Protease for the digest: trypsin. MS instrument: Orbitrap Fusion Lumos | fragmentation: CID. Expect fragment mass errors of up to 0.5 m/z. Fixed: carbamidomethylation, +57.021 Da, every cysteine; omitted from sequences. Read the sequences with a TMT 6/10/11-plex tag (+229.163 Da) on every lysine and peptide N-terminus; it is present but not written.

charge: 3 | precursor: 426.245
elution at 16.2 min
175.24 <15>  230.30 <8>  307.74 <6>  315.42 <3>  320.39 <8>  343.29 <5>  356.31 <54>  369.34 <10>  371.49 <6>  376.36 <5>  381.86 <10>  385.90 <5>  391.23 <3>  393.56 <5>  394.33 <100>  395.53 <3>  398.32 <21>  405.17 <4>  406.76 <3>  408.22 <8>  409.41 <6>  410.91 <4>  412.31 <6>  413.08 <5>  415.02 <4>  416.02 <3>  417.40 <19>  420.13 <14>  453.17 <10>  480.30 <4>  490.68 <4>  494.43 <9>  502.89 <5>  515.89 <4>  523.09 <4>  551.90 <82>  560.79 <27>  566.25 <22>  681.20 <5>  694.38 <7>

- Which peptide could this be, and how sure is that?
  RPLDIYDR
Confidence: high, 99%
Other candidates: -

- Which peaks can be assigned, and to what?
    175.24 y_1
  356.31 b_4 2+
  453.17 y_3
  494.43 b_6 2+
  551.90 b_7 2+
  566.25 y_4
  681.20 y_5

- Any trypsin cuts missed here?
  No.

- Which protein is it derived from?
  YLP motif-containing protein 1 (Ylpm1, D3YWX2), residues 1290 to 1297.